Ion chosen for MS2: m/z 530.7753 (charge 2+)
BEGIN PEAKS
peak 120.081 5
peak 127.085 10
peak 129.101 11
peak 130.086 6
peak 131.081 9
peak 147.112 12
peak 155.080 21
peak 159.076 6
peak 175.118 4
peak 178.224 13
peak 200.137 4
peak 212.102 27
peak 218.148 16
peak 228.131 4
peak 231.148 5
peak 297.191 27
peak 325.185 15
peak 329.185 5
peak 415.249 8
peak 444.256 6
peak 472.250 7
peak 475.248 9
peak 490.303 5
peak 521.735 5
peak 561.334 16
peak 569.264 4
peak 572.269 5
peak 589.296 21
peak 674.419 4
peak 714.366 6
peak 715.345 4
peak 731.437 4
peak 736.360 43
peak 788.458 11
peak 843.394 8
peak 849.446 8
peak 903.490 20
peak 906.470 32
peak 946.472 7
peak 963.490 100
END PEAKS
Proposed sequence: PGGLFNQEAK (99%)
Molecular formula: C47H73N13O15
Monoisotopic mass: 1059.5349 Da
Precursor error: +1.1 ppm
Explained intensity: 76%
Backbone bonds with an ion: 8 of 9
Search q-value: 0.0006
Protein: Uncharacterized protein (I4F81_002756, A0ACC3BQN2)
Position in protein: 95-104
Measured neutral mass: 1059.536 Da
Stretches of unproven order: Q7-E8
Fragment ions:
mz,ion
963.490,y9
736.360,y6
906.470,y8
212.102,b3
297.191,a4
589.296,y5
155.080,b2
218.148,y2
325.185,b4
147.112,y1
129.101,y1-18
127.085,a2
475.248,y4
849.446,y7
843.394,b8
472.250,b5
444.256,a5
130.086,y1-17
120.081,Imm-F
572.269,y5-17
329.185,y3-18
569.264,b6-17
228.131,int. GGL
200.137,y2-18

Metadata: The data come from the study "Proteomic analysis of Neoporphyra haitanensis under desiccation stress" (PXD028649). Source species: Pyropia haitanensis. Recorded for this sample: material: thalli; treatment: desiccation to 5% relative water content. The protease here was trypsin. Acquisition details: instrument Orbitrap Fusion Lumos, fragmentation HCD.